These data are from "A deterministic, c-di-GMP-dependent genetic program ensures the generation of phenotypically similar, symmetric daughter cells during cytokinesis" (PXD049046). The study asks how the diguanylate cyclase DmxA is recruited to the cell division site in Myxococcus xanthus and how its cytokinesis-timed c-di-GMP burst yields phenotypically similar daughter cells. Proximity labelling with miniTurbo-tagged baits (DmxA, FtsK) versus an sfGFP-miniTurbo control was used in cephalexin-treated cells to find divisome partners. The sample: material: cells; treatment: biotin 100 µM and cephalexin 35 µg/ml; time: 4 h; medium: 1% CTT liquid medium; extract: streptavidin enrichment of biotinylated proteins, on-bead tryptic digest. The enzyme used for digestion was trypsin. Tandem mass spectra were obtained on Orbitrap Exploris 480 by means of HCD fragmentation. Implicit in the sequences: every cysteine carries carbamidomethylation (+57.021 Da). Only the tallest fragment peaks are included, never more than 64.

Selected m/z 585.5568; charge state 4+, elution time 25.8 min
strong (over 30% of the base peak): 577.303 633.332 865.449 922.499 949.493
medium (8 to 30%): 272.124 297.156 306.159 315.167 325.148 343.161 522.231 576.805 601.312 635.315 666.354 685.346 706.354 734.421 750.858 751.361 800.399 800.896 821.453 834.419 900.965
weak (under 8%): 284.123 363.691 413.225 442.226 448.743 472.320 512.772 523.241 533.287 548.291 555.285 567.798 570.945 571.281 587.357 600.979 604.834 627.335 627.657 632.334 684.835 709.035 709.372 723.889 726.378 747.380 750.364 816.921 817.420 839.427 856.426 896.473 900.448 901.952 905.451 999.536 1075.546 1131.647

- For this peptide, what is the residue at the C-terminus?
  That is arginine (R).

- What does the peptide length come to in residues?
  It has 23 residues.

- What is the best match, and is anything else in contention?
  VDGAVPAPGEKDKGLAQALSEMR (prob. 0.99)

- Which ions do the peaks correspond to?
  {"y18 2+": 949.49, "y18 3+": 633.33, "y16 2+": 865.45, "y16 3+": 577.30, "b4": 343.16, "y19 3+": 666.35, "y17 2+": 900.97, "y5": 635.32, "b3": 272.12, "y6": 706.35, "y2": 306.16, "y4": 522.23, "b4-H2O": 325.15, "a4": 315.17, "y7": 834.42, "y17 3+ iso1": 601.31, "y10": 1075.55, "y8": 905.45, "y17 3+": 600.98, "b15-NH3 2+": 709.37, "b17 2+": 817.42, "y13 2+": 723.89, "y22 3+": 747.38, "internal PGE": 284.12, "y15 2+": 816.92, "y21 3+": 709.04, "b5": 442.23}

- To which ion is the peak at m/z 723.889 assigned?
  The signal at m/z 723.889 corresponds to y13 2+, namely the last 13 residues (KDKGLAQALSEMR), charge 2+.